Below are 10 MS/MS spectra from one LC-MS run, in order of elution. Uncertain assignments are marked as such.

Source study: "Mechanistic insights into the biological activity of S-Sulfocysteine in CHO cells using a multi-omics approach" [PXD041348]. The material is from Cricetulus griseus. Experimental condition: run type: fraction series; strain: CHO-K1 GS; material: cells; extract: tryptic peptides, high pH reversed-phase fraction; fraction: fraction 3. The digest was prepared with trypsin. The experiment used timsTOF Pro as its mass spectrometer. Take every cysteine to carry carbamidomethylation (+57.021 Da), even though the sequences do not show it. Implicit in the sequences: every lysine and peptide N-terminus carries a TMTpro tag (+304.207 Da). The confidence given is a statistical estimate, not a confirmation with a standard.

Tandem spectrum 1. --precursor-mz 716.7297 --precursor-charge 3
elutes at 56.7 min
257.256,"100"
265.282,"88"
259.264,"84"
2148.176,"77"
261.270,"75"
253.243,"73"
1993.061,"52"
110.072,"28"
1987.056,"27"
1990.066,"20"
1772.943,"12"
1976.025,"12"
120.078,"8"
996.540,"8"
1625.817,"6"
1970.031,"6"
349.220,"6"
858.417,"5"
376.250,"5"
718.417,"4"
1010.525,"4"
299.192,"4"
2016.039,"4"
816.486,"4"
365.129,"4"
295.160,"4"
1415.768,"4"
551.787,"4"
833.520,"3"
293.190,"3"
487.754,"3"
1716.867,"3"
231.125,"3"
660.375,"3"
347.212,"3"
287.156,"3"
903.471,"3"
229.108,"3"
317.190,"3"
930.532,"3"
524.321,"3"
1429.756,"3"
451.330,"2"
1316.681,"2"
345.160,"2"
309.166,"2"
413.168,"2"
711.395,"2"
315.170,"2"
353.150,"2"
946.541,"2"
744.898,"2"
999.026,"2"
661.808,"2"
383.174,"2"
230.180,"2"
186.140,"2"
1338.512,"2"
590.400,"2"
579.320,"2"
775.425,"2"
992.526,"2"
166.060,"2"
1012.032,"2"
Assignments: 833.520 (y4), 744.898 (y10²⁺), 1772.943 (y12 +FH), 376.250 (b1 +A), 660.375 (b3 +FH), 903.471 (b5 +NE), 487.754 (b6²⁺ +A), 551.787 (b7²⁺ +Q), 590.400 (y2-NH3), 816.486 (y4-NH3), 930.532 (y5-NH3), 2148.176 (prec), 110.072 (imm H), 120.078 (imm F)
Best candidate: AFHNEAQVNPERK
Match confidence: 0.90
Molecular formula: C82[13C]14H152N24[15N]4O27 | Bond coverage: 6 of 12 | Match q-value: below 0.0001

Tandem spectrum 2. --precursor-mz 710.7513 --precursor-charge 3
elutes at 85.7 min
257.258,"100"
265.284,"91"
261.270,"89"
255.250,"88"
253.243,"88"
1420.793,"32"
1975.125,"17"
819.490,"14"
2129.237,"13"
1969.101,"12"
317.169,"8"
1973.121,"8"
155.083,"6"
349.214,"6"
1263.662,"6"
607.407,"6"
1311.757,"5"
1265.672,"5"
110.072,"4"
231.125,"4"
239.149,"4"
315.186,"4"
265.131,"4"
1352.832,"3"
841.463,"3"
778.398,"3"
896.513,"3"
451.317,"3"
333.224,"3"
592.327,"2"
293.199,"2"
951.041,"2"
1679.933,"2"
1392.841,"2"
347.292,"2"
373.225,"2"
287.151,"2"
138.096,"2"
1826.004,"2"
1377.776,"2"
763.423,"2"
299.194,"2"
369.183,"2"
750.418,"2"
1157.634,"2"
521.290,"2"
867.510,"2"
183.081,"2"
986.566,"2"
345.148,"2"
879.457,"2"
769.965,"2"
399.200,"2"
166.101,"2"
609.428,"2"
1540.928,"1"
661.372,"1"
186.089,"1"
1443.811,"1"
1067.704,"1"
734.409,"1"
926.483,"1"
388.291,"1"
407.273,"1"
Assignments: 451.317 (y1 +K), 607.407 (y3 +GV), 819.490 (y5 +PD), 1352.832 (y7 +TK), 769.965 (y8²⁺ +W), 521.290 (b2 +ES), 592.327 (b3 +A), 778.398 (b4 +W), 879.457 (b5 +T), 1311.757 (b6 +K), 1679.933 (b10)
Best candidate: ESAWTKPDGVK
Match confidence: 0.90
Molecular formula: C78[13C]21H159N17[15N]6O27 | Bond coverage: 7 of 10 | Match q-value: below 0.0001

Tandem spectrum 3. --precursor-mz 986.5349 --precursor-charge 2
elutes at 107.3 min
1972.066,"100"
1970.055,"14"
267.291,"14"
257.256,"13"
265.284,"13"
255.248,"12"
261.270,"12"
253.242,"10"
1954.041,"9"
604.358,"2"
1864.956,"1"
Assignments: 604.358 (b3 +DAI), 1972.066 (prec)
Best candidate: DAIATMESINNGK
Match confidence: 0.60
Other candidates: other, 0.40

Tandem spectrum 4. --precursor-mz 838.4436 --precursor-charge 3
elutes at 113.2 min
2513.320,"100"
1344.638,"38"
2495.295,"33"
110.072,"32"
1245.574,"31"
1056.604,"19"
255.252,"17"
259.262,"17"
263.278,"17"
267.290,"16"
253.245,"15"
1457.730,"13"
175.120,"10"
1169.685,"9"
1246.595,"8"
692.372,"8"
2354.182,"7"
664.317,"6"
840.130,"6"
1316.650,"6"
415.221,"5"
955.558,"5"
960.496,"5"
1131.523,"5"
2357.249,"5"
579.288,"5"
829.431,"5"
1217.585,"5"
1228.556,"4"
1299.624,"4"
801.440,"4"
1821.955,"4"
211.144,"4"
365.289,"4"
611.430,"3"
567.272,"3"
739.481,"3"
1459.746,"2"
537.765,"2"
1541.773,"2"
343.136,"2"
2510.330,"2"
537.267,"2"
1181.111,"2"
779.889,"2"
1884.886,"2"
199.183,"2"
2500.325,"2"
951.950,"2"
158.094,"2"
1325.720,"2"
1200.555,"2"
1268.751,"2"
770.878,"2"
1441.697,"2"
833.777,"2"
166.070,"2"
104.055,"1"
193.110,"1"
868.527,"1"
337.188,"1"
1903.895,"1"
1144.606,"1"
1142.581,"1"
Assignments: 175.120 (y1 +R), 611.430 (y5), 739.481 (y6 +Q), 868.527 (y7 +E), 955.558 (y8 +S), 1056.604 (y9 +T), 1169.685 (y10 +I), 1268.751 (y11 +V), 1821.955 (y16), 579.288 (b2 +CN), 692.372 (b3 +L), 829.431 (b4 +H), 415.221 (b4²⁺), 537.765 (b6²⁺ +MN), 1131.523 (b7 +G), 1245.574 (b8 +N), 1344.638 (b9 +V), 1457.730 (b10 +I), 779.889 (b11²⁺ +T), 951.950 (b14²⁺ +SEQ), 158.094 (y1-NH3), 1228.556 (b8-NH3), 664.317 (b9-NH3²⁺), 1541.773 (b11-NH3), 770.878 (b11-H2O²⁺), 1884.886 (b14-H2O), 801.440 (a4), 1217.585 (a8), 1316.650 (a9), 2513.320 (prec), 211.144 (int. PI), 104.055 (imm M), 110.072 (imm H)
Best candidate: CNLHMNGNVITSEQPILLR
Match confidence: 0.99
Molecular formula: C101[13C]7H182N30[15N]2O32S2 | Bond coverage: 13 of 18 | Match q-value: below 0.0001

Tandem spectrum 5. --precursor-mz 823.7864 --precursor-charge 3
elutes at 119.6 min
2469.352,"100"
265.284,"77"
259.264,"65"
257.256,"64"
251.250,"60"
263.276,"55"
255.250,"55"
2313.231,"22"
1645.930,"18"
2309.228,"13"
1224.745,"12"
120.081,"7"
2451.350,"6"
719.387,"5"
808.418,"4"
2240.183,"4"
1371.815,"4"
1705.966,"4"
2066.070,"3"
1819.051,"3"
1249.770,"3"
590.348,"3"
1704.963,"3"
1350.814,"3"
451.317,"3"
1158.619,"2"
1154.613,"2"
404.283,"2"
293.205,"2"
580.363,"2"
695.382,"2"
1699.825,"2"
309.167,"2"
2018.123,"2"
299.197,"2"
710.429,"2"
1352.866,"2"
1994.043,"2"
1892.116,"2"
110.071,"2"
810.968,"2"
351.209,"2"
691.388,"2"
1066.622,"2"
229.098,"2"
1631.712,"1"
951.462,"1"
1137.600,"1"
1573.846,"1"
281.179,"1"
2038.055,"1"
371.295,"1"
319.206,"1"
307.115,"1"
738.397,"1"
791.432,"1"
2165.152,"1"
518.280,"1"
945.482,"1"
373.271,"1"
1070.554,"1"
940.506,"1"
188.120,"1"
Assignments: 451.317 (y1 +K), 580.363 (y2 +E), 695.382 (y3 +D), 1224.745 (y5 +PK), 1371.815 (y6 +F), 940.506 (y10²⁺), 2066.070 (y12 +AD), 404.283 (b1 +V), 590.348 (b3 +AD), 719.387 (b4 +E), 951.462 (b6 +MT), 691.388 (a4), 2469.352 (prec), 120.081 (imm F)
Best candidate: VADEMTFFPKDEK
Match confidence: 0.90
Molecular formula: C94[13C]21H180N18[15N]6O32S | Bond coverage: 9 of 12 | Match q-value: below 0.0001

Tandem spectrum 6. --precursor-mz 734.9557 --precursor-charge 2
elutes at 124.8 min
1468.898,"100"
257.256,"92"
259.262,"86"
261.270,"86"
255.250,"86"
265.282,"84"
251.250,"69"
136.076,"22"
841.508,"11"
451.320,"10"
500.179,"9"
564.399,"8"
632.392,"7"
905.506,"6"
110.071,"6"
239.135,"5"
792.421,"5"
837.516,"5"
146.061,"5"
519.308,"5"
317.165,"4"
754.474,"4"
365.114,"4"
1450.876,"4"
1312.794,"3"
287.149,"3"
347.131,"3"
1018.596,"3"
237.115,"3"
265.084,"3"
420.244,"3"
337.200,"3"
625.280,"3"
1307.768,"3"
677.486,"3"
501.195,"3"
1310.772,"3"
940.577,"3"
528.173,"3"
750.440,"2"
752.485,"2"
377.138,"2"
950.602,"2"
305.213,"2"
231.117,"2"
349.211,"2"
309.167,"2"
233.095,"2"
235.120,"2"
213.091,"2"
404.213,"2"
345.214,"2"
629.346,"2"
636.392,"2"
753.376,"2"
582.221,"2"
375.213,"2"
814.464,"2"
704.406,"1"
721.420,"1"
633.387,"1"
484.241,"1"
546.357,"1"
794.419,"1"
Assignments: 451.320 (y1 +K), 564.399 (y2 +I), 677.486 (y3 +L), 837.516 (y4 +C), 950.602 (y5 +I), 420.244 (b1 +D), 519.308 (b2 +V), 632.392 (b3 +I), 792.421 (b4 +C), 905.506 (b5 +L), 1018.596 (b6 +I), 1468.898 (prec), 305.213 (tag ion)
Best candidate: DVICLIK
Match confidence: 0.90
Molecular formula: C54[13C]14H119N11[15N]4O17S | Bond coverage: 6 of 6 | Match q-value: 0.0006

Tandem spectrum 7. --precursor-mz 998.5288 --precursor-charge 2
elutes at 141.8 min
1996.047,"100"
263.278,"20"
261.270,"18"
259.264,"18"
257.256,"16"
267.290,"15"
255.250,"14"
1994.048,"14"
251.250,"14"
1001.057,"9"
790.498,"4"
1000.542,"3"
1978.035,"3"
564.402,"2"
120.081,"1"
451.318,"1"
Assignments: 451.318 (y1 +K), 564.402 (y2 +I), 790.498 (y4 +PE), 1996.047 (prec), 120.081 (imm F)
Best candidate: ENCGFFFPEIK
Match confidence: 0.90
Molecular formula: C81[13C]14H140N16[15N]4O24S | Bond coverage: 3 of 10 | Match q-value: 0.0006

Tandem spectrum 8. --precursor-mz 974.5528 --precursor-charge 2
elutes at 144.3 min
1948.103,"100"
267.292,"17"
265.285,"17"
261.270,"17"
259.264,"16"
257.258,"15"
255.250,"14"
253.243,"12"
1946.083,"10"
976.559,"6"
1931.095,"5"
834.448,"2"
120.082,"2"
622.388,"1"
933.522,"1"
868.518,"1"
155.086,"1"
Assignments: 622.388 (y3 +NGK), 868.518 (y5 +FV), 834.448 (b5), 933.522 (b6 +V), 1948.103 (prec), 120.082 (imm F)
Best candidate: TADELVFFVNGK
Match confidence: 0.90
Molecular formula: C78[13C]14H144N16[15N]4O25 | Bond coverage: 4 of 11 | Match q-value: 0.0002

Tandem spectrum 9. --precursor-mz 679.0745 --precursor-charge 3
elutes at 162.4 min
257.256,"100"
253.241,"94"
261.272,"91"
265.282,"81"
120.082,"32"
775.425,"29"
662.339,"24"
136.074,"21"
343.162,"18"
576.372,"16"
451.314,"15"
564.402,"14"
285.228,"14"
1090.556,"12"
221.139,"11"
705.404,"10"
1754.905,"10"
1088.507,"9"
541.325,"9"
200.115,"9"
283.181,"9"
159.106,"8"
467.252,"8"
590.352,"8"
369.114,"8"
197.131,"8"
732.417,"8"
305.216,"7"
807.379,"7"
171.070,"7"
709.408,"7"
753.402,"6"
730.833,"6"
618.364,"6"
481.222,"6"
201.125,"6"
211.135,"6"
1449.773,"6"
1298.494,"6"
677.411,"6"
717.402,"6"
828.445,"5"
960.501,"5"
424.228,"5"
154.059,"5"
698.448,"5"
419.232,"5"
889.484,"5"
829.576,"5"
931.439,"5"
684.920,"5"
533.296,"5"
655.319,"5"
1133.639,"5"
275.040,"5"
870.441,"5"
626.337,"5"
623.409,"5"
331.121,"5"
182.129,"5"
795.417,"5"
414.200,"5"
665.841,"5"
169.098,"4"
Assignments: 451.314 (y1 +K), 564.402 (y2 +L), 533.296 (b4), 662.339 (b5 +E), 775.425 (b6 +L), 960.501 (b8 +AN), 828.445 (b7-H2O)
Best candidate: GGGGELANEVLAVLK
Match confidence: 0.90
Molecular formula: C78[13C]14H157N19[15N]4O27 | Bond coverage: 6 of 14 | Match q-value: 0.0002

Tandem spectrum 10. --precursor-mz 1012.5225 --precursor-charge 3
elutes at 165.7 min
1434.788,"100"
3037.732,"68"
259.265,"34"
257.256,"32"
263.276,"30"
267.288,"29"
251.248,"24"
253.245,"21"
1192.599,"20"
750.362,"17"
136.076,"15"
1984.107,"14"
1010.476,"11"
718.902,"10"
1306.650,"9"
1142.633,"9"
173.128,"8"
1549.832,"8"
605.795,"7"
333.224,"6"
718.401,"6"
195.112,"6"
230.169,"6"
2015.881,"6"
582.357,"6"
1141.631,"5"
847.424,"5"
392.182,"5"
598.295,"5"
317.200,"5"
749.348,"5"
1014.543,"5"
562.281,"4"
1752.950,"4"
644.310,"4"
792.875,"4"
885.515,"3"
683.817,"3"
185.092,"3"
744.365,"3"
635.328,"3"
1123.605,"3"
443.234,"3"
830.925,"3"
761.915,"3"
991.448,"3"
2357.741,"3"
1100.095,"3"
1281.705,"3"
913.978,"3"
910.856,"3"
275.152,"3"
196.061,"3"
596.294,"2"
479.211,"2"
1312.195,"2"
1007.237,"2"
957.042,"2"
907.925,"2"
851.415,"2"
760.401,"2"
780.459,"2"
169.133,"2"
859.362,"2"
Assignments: 582.357 (y2 +MK), 1141.631 (y7), 1434.788 (y10 +PPV), 1549.832 (y11 +D), 635.328 (b3 +SQD), 750.362 (b4 +D), 847.424 (b5 +P), 1010.476 (b6 +Y), 1123.605 (y7-H2O), 1192.599 (b8-H2O), 1306.650 (b9-NH3), 392.182 (int. IYD), 479.211 (int. SIYD), 136.076 (imm Y)
Best candidate: SQDDPYLSIYDPPVPDFTVMK
Match confidence: 0.90
Molecular formula: C127[13C]14H213N25[15N]4O42S | Bond coverage: 8 of 20 | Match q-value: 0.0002